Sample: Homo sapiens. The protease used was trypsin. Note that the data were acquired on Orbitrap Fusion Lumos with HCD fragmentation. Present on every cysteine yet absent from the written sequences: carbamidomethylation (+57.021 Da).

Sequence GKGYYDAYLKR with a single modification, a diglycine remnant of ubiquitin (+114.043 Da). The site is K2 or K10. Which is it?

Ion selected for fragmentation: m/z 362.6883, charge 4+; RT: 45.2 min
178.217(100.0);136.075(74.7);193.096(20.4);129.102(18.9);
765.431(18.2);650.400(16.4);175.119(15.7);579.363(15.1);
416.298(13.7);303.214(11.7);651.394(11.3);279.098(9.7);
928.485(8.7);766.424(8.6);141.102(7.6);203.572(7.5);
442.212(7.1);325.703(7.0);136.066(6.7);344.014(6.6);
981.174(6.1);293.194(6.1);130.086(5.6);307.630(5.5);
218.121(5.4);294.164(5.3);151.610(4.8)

Modification site K2, peptide GK[GG]GYYDAYLKR. y4 at 579.363, y5 at 650.400 and y6 at 765.431 will fit K2 but will not fit K10.

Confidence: confident, 99%
Fragment annotation:
y1 +R 175.119
y2 +K 303.214
y3 +L 416.298
y4 +Y 579.363
y5 +A 650.400
y5 2+ 325.703
y6 +D 765.431
y7 +Y 928.485
int YD 279.098
immonium Y 136.075